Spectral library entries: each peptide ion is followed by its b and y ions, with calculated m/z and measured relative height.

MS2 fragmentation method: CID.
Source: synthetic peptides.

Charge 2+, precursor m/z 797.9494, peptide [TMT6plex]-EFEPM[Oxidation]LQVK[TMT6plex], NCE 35
359.213 [11%] b1; 376.276 [22%] y1; 475.344 [11%] y2; 506.281 [11%] b2; 635.324 [100%] b3
960.575 [56%] y6

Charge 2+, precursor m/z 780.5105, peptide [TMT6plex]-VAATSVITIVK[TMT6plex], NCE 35
329.239 [14%] b1; 376.276 [63%] y1; 400.276 [12%] b2; 401.784 [4%] y5²⁺; 471.313 [17%] b3
475.344 [17%] y2; 545.358 [5%] y8²⁺; 572.361 [16%] b4; 588.428 [13%] y3; 616.395 [4%] y10²⁺
659.393 [15%] b5; 689.476 [22%] y4; 758.461 [100%] b6; 802.560 [28%] y5; 871.545 [23%] b7
901.628 [10%] y6; 972.593 [14%] b8; 988.660 [18%] y7; 1085.677 [6%] b9; 1089.708 [18%] y8
1160.745 [10%] y9; 1184.745 [26%] b10; 1231.782 [19%] y10

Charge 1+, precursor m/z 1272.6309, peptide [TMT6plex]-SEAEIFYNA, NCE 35
446.245 [12%] b2; 517.282 [13%] b3; 646.325 [74%] b4; 759.409 [78%] b5; 906.477 [100%] b6
1069.540 [78%] b7; 1183.583 [58%] b8

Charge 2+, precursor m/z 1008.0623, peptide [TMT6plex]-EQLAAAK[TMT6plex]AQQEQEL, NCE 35
359.213 [7%] b1; 487.271 [16%] b2; 585.866 [11%] b7²⁺; 600.355 [14%] b3; 601.833 [5%] y8²⁺
621.385 [8%] b8²⁺; 646.304 [1%] y5; 671.393 [23%] b4; 672.870 [9%] y10²⁺; 685.414 [20%] b9²⁺
742.430 [17%] b5; 749.443 [29%] b10²⁺; 813.467 [39%] b6; 845.400 [2%] y7; 877.994 [58%] b12²⁺
942.515 [100%] b13²⁺; 1170.725 [15%] b7; 1202.658 [10%] y8; 1241.762 [10%] b8; 1273.695 [13%] y9
1344.732 [12%] y10; 1369.820 [7%] b9; 1415.769 [11%] y11; 1497.879 [2%] b10; 1528.853 [3%] y12
1626.922 [2%] b11; 1656.912 [3%] y13

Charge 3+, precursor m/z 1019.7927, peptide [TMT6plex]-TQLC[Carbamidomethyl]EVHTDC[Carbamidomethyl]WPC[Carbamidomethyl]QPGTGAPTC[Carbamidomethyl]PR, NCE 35
331.218 [1%] b1; 432.202 [2%] y3; 459.276 [4%] b2; 533.250 [1%] y4; 549.284 [15%] b7²⁺
571.275 [2%] y11²⁺; 572.361 [6%] b3; 599.808 [10%] b8²⁺; 630.303 [37%] y5; 657.321 [26%] b9²⁺
699.816 [8%] y13²⁺; 701.340 [11%] y6; 732.391 [6%] b4; 737.337 [48%] b10²⁺; 758.361 [20%] y7
792.856 [4%] y14²⁺; 830.376 [43%] b11²⁺; 859.409 [9%] y8; 861.434 [41%] b5; 872.871 [1%] y15²⁺
878.903 [3%] b12²⁺; 916.431 [10%] y9; 930.385 [3%] y16²⁺; 958.918 [13%] b13²⁺; 960.502 [47%] b6
980.909 [2%] y17²⁺; 1013.483 [9%] y10; 1022.947 [10%] b14²⁺; 1049.438 [11%] y18²⁺; 1071.474 [2%] b15²⁺
1097.561 [17%] b7; 1098.972 [15%] y19²⁺; 1099.985 [17%] b16²⁺; 1141.542 [20%] y11; 1150.508 [6%] b17²⁺
1179.019 [7%] b18²⁺; 1198.609 [5%] b8; 1214.538 [34%] b19²⁺; 1243.509 [2%] y21²⁺; 1301.573 [9%] y12
1313.636 [15%] b9; 1364.080 [1%] y23²⁺; 1393.603 [5%] b22²⁺; 1398.625 [100%] y13; 1442.130 [1%] b23²⁺
1473.666 [5%] b10; 1584.705 [6%] y14; 1659.746 [17%] b11; 1744.735 [5%] y15; 1859.762 [4%] y16
1960.810 [3%] y17